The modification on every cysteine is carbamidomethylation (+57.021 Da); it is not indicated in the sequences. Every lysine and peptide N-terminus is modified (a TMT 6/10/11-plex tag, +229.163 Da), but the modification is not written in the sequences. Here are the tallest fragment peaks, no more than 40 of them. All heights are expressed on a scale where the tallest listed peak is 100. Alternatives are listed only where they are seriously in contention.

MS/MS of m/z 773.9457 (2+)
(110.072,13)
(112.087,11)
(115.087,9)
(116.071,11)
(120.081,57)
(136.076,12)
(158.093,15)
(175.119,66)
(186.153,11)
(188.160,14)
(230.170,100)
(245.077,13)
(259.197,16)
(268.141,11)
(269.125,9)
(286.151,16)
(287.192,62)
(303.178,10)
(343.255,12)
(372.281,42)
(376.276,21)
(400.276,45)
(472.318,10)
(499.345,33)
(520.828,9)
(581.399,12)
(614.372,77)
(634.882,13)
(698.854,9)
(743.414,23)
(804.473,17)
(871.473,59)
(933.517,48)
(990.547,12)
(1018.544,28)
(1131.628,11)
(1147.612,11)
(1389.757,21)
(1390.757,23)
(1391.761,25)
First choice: GIVN[Deamidated]EQFLLQR
Probability correct: 99%
Competing matches: n/a
Modifications: deamidation on N4; Monoisotopic mass: 1545.8718 Da; Intensity explained: 76%; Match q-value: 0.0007; Stretches of unproven order: none
Peak labels: 175.119 y1, 303.178 y2, 804.473 y6, 933.517 y7, 1147.612 y9, 287.192 b1, 400.276 b2, 499.345 b3, 614.372 b4, 743.414 b5, 871.473 b6, 1018.544 b7, 1131.628 b8, 158.093 y1-NH3, 286.151 y2-NH3, 259.197 a1, 372.281 a2, 990.547 a7, 245.077 int(N[Deamidated]E), 112.087 imm R-NH3, 120.081 imm F, 230.170 intact tag

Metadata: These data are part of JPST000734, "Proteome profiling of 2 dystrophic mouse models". The biological material was derived from Mus musculus. Cleavage enzyme: trypsin. Which instrument and fragmentation? Q Exactive and HCD.